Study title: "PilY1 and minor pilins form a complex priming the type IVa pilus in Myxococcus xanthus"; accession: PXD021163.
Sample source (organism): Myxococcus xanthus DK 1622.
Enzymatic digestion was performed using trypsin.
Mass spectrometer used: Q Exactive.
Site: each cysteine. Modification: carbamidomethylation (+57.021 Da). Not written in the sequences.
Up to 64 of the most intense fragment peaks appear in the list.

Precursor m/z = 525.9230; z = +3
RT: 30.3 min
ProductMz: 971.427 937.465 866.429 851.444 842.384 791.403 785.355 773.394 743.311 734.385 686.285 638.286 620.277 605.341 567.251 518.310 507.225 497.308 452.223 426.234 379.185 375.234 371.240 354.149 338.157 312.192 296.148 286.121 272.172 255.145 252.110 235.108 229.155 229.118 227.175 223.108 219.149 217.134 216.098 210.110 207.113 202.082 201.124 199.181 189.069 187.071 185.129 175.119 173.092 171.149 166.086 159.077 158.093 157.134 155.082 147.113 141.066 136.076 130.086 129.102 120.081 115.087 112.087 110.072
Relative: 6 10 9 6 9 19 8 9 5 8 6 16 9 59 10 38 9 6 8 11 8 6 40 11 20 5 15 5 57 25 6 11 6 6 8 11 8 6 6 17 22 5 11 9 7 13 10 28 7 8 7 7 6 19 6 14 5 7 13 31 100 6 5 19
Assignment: VENHSAFGESFVPR 0.99
Share of listed intensity explained: 61%
Cleavages seen: 10 of 13
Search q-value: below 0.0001
Source protein: TonB-dependent receptor (MXAN_6547, Q1CY54)
Location: 406-419
Organism: Myxococcus xanthus
Observed mass: 1574.747 Da
Order not fixed by the main ion series: V1-E2, N3-S5
Fragment annotation:
- 120.08: Imm-F
- 605.34: y5+
- 272.17: y2+
- 371.24: y3+
- 518.31: y4+
- 175.12: y1+
- 255.15: y2-NH3+
- 207.11: internal-SF-CO
- 110.07: Imm-H
- 791.40: y7+
- 638.29: b6+
- 187.07: internal-GE
- 235.11: internal-SF
- 201.12: a2+
- 567.25: b5+
- 773.39: y7-H2O+
- 842.38: b8+
- 620.28: b6-H2O+
- 734.39: y6+
- 785.36: b7+
- 159.08: internal-SA
- 229.12: b2+
- 971.43: b9+
- 252.11: internal-NH
- 158.09: y1-NH3+
- 141.07: internal-SA-H2O
- 112.09: Imm-R-NH3